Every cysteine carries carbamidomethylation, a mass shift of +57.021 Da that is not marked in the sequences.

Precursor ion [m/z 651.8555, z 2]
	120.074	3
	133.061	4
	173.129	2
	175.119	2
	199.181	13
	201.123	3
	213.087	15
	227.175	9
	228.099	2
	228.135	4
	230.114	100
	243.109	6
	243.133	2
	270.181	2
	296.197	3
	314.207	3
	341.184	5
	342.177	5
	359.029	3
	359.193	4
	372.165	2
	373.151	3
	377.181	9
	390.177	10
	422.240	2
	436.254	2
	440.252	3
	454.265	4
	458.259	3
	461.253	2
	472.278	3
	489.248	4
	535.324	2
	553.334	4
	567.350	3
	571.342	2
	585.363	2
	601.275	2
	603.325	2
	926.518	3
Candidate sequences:
1. LLSTGLVQNFPN [99%]
PTMs: none; Chemical formula: C59H95N15O18; Calculated mass: 1301.6980 Da; Mass error: -1.2 ppm; Backbone bonds with an ion: 7 of 11; Specificity: one end was not made by the enzyme
Fragment assignments:
	120.074	3 (unassigned)
	133.061	4 (y1)
	173.129	2 (int LS-CO)
	175.119	2 (unassigned)
	199.181	13 (a2)
	201.123	3 (int LS)
	213.087	15 (y2-NH3)
	227.175	9 (b2)
	228.099	2 (unassigned)
	228.135	4 (int VQ)
	230.114	100 (y2)
	243.109	6 (int QN)
	243.133	2 (unassigned)
	270.181	2 (int GLV)
	296.197	3 (b3-H2O)
	314.207	3 (b3)
	341.184	5 (unassigned)
	342.177	5 (int VQN)
	359.029	3 (unassigned)
	359.193	4 (int LSTG)
	372.165	2 (unassigned)
	373.151	3 (unassigned)
	377.181	9 (y3)
	390.177	10 (int QNF)
	422.240	2 (unassigned)
	436.254	2 (unassigned)
	440.252	3 (unassigned)
	454.265	4 (b5-H2O)
	458.259	3 (unassigned)
	461.253	2 (unassigned)
	472.278	3 (b5)
	489.248	4 (int VQNF)
	535.324	2 (unassigned)
	553.334	4 (unassigned)
	567.350	3 (b6-H2O)
	571.342	2 (unassigned)
	585.363	2 (b6)
	601.275	2 (unassigned)
	603.325	2 (unassigned)
	926.518	3 (unassigned)

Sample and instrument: This one is from Plasmodium falciparum 3D7. Conditions of this sample: strain: 3D7; material: schizont-stage parasites (saponin-lysed infected erythrocytes); treatment: vehicle (DMSO); time: 11 hours labelling, 34 to 45 hours post-invasion; medium: RPMI 1640 with Albumax II; extract: YnMyr-labelled proteins, neutravidin enriched. The protease used was trypsin. Instrument for these spectra: Q Exactive.